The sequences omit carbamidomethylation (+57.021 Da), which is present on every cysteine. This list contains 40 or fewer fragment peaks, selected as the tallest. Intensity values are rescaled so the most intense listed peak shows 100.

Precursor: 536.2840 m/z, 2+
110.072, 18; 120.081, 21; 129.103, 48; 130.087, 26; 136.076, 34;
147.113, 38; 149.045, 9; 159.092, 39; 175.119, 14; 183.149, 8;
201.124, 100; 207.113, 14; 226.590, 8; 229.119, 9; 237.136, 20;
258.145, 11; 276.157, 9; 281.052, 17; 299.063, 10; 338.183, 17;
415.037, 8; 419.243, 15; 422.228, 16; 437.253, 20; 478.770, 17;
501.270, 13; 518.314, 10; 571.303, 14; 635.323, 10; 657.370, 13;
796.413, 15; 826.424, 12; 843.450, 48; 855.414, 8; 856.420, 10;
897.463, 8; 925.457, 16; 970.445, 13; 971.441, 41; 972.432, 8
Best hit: DLWRPQEK [0.99]
PTMs: none
Chemical formula: C48H74N14O14
Intensity explained: 58%
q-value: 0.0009
Precursor neutral mass: 1070.553 Da
Order not shown by the fragments: P5-Q6
Annotated peaks:
129.103 → y1-H2O
130.087 → y1-NH3
147.113 → y1
159.092 → immonium W
201.124 → a2
229.119 → b2
258.145 → y2-H2O
276.157 → y2
422.228 → y6²⁺
478.770 → y7²⁺
501.270 → y4
571.303 → b4
657.370 → y5
796.413 → b6
826.424 → y6-NH3
843.450 → y6
897.463 → a7
925.457 → b7

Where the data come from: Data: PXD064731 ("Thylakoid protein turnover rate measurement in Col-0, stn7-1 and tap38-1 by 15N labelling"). The origin of the sample is Arabidopsis thaliana. Recorded for this sample: strain: Col-0; genotype: wild type; treatment: 15N metabolic labelling. The digest was prepared with trypsin. Measured on Orbitrap Exploris 240 (HCD).